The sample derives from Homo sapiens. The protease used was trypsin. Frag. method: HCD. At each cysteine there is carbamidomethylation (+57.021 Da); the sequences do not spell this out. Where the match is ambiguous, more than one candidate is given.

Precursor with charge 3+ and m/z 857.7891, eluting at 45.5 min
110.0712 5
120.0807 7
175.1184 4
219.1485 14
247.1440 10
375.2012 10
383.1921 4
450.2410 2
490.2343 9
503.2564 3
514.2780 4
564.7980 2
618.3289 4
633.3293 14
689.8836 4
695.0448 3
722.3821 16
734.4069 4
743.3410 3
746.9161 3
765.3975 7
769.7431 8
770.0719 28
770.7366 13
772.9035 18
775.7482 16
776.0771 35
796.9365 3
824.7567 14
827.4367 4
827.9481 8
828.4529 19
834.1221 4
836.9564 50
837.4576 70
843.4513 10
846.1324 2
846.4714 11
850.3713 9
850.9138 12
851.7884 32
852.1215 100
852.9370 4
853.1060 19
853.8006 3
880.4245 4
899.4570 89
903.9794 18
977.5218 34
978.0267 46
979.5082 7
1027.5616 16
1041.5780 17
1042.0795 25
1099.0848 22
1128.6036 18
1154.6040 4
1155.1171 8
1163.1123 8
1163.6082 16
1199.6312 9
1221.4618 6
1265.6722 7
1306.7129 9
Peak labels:
175.1184 → y1 +R
503.2564 → y4 +AQE
899.4570 → y8
450.2410 → y8(2+)
1027.5616 → y9 +K
514.2780 → y9(2+)
1128.6036 → y10 +T
564.7980 → y10(2+)
1265.6722 → y11 +H
633.3293 → y11(2+)
689.8836 → y12(2+) +L
796.9365 → y14(2+) +TL
846.4714 → y15(2+) +V
903.9794 → y16(2+) +D
977.5218 → y17(2+) +F
1041.5780 → y18(2+) +K
1099.0848 → y19(2+) +D
1163.1123 → y20(2+) +Q
775.7482 → y20(3+)
247.1440 → b2 +VF
375.2012 → b3 +Q
490.2343 → b4 +D
618.3289 → b5 +K
765.3975 → b6 +F
880.4245 → b7 +D
1306.7129 → b11
722.3821 → b12(2+) +H
772.9035 → b13(2+) +T
836.9564 → b14(2+) +K
837.4576 → y15-H2O(2+)
1154.6040 → y20-NH3(2+)
827.9481 → b14-H2O(2+)
828.4529 → b14-NH3(2+)
219.1485 → a2
851.7884 → prec-H2O(3+)
852.1215 → prec-NH3(3+)
110.0712 → Imm-H
120.0807 → Imm-F
776.0771 → y20(3+)+i
978.0267 → y17(2+)+i
1042.0795 → y18(2+)+i
1163.6082 → y20(2+)+i
Potential peptides:
1. VFQDKFDVTLLHTKPEVAAQER [0.99]
Modifications: none
Molecular formula: C116H183N31O35
Precursor error: -1.5 ppm
Matched intensity: 82%
Backbone bonds with an ion: 14 of 21
Protein: Advillin (AVIL, O75366)
Location: 367-388
Species: Homo sapiens
Order not shown by the fragments: V1-F2, T9-L10, P15-A18, A19-E21